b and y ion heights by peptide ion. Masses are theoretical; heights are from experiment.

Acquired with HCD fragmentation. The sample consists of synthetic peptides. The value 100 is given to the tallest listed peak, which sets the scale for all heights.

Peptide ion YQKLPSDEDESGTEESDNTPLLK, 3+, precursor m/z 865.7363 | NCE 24
1634.739 [2] [y(15)]
1579.676 [2] [b(14)]
1519.712 [3] [y(14)]
1450.633 [5] [b(13)]
1390.670 [21] [y(13)]
1349.586 [10] [b(12)]
1303.638 [32] [y(12)]
1292.564 [13] [b(11)]
1246.616 [18] [y(11)]
1225.048 [9] [b(22)^2+]
1205.532 [21] [b(10)]
1168.506 [6] [b(21)^2+]
1152.540 [22] [y(21)^2+]
1145.568 [48] [y(10)]
1088.492 [13] [y(20)^2+]
1076.490 [12] [b(9)]
1063.438 [17] [b(19)^2+]
1031.950 [50] [y(19)^2+]
1016.526 [85] [y(9)]
1012.914 [6] [b(18)^2+]
961.463 [8] [b(8)]
955.892 [9] [b(17)^2+]
898.379 [10] [b(16)^2+]
887.483 [100] [y(8)]
854.863 [27] [b(15)^2+]
832.420 [10] [b(7)]
817.873 [2] [y(15)^2+]
800.451 [39] [y(7)]
790.342 [31] [b(14)^2+]
760.360 [5] [y(14)^2+]
725.820 [30] [b(13)^2+]
717.393 [3] [b(6)]
695.838 [15] [y(13)^2+]
685.424 [20] [y(6)]
675.296 [13] [b(12)^2+]
652.322 [7] [y(12)^2+]
646.786 [24] [b(11)^2+]
630.361 [4] [b(5)]
623.812 [11] [y(11)^2+]
603.270 [18] [b(10)^2+]
573.288 [6] [y(10)^2+]
571.381 [17] [y(5)]
538.748 [11] [b(9)^2+]
533.308 [81] [b(4)]
508.767 [3] [y(9)^2+]
481.235 [2] [b(8)^2+]
470.334 [100] [y(4)]
444.245 [3] [y(8)^2+]
420.224 [28] [b(3)]
416.714 [2] [b(7)^2+]
373.281 [6] [y(3)]
292.129 [62] [b(2)]
260.197 [20] [y(2)]
147.113 [27] [y(1)]

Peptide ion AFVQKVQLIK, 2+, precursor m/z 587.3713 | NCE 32
1027.630 [5] [b(9)]
955.630 [38] [y(8)]
914.546 [20] [b(8)]
856.561 [46] [y(7)]
801.462 [14] [b(7)]
728.503 [48] [y(6)]
673.403 [9] [b(6)]
600.408 [34] [y(5)]
574.335 [4] [b(5)]
551.853 [25] [y(9)^2+]
501.340 [15] [y(4)]
478.319 [44] [y(8)^2+]
457.777 [3] [b(8)^2+]
446.240 [6] [b(4)]
428.784 [8] [y(7)^2+]
401.235 [4] [b(7)^2+]
373.281 [11] [y(3)]
364.755 [1] [y(6)^2+]
318.181 [20] [b(3)]
260.197 [21] [y(2)]
219.113 [100] [b(2)]
147.113 [41] [y(1)]

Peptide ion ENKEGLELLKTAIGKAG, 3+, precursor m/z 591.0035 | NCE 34
1100.667 [5] [y(11)]
1026.547 [14] [b(9)]
971.625 [8] [y(10)]
913.463 [19] [b(8)]
858.541 [19] [y(9)]
812.967 [7] [b(15)^2+]
800.378 [20] [b(7)]
748.920 [10] [b(14)^2+]
745.457 [66] [y(8)]
720.409 [4] [b(13)^2+]
700.411 [32] [y(14)^2+]
671.336 [10] [b(6)]
663.867 [8] [b(12)^2+]
635.890 [34] [y(13)^2+]
628.348 [5] [b(11)^2+]
617.362 [100] [y(7)]
558.252 [4] [b(5)]
550.837 [6] [y(11)^2+]
516.314 [46] [y(6)]
501.230 [18] [b(4)]
486.316 [9] [y(10)^2+]
445.277 [38] [y(5)]
429.774 [6] [y(9)^2+]
400.693 [7] [b(7)^2+]
373.232 [26] [y(8)^2+]
372.188 [11] [b(3)]
332.193 [69] [y(4)]
309.184 [4] [y(7)^2+]
275.171 [32] [y(3)]
244.093 [17] [b(2)]
147.076 [67] [y(2)]

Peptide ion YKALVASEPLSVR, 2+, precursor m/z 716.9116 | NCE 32
1141.658 [83] [y(11)]
1070.620 [42] [y(10)]
957.536 [71] [y(9)]
862.467 [2] [b(8)]
858.468 [100] [y(8)]
787.431 [39] [y(7)]
733.424 [2] [b(7)]
700.399 [8] [y(6)]
646.392 [4] [b(6)]
635.380 [11] [y(12)^2+]
575.355 [10] [b(5)]
571.356 [36] [y(5)]
476.287 [12] [b(4)]
363.203 [24] [b(3)]
361.219 [2] [y(3)]
292.166 [37] [b(2)]
274.187 [1] [y(2)]
175.119 [9] [y(1)]

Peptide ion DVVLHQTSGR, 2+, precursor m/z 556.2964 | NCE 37
897.490 [22] [y(8)]
798.422 [59] [y(7)]
685.338 [100] [y(6)]
548.279 [80] [y(5)]
420.220 [37] [y(4)]
343.172 [61] [y(6)^2+]
319.172 [11] [y(3)]
314.171 [48] [b(3)]
215.103 [97] [b(2)]
175.119 [46] [y(1)]

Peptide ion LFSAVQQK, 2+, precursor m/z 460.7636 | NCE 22
807.436 [12] [y(7)]
660.367 [100] [y(6)]
573.336 [9] [y(5)]
502.298 [7] [y(4)]
404.222 [6] [y(7)^2+]
403.230 [4] [y(3)]
348.192 [4] [b(3)]
330.687 [2] [y(6)^2+]
275.171 [2] [y(2)]
261.160 [35] [b(2)]
147.113 [1] [y(1)]

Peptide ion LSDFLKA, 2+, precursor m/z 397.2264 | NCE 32
680.361 [55] [y(6)]
593.329 [21] [y(5)]
576.303 [2] [b(5)]
478.302 [20] [y(4)]
463.219 [16] [b(4)]
331.234 [23] [y(3)]
316.150 [10] [b(3)]
218.150 [100] [y(2)]
201.123 [34] [b(2)]

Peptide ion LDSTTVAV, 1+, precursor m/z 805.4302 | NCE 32
688.351 [9] [b(7)]
617.314 [26] [b(6)]
518.246 [41] [b(5)]
417.198 [13] [b(4)]
316.150 [70] [b(3)]
288.192 [13] [y(3)]
229.118 [100] [b(2)]
189.123 [44] [y(2)]
118.086 [2] [y(1)]